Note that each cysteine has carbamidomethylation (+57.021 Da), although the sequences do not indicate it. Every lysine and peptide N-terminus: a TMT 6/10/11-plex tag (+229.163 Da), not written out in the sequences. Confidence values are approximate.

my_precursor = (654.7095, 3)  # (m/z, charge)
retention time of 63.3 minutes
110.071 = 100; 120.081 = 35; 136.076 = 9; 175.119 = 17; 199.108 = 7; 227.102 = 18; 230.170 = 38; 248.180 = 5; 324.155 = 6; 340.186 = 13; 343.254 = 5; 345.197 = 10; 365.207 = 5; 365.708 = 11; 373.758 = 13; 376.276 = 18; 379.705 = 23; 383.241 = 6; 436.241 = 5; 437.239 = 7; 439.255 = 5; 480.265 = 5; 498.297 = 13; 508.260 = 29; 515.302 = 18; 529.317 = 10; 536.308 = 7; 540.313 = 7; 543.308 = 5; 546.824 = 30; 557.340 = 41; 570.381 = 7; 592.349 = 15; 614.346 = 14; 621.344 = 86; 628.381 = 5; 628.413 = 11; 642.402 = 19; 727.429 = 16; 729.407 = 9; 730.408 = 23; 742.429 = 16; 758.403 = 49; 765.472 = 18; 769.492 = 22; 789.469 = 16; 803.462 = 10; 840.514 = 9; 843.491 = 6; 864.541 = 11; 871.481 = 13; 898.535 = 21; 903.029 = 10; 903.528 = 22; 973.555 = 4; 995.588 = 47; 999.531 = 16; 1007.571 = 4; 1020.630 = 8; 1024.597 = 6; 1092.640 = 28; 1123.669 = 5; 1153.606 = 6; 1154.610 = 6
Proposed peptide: LGDLNEAGVVHNLLIR, fairly confident, 90%; DVIPPLEHPMVEK, doubtful, 5%
Another sequence also explains some of the peaks.
Modified residues: only the fixed ones
Theoretical neutral mass: 1961.1261 Da
Precursor error: -9.9 ppm
Intensity explained: 25%
Cleavages seen: 10 of 15
Order not fixed by the main ion series: G2-D3, E6-A7, N12-I15
What each peak is (best match): 175.119: y1; 628.413: y5; 765.472: y6; 383.241: y6++; 864.541: y7; 1020.630: y9; 343.254: b1; 515.302: b3; 628.381: b4; 742.429: b5; 999.531: b8; 110.071: imm(H); 230.170: tag ion

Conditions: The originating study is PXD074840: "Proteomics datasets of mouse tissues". Sample origin: Mus musculus. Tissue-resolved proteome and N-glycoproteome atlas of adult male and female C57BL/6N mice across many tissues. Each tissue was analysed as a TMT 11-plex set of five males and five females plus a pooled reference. Recorded for this sample: strain: C57BL/6N; sex: male and female mixed in TMT set. Enzyme: trypsin. The fragmentation method was HCD, and the measurements were made on Orbitrap Exploris 240.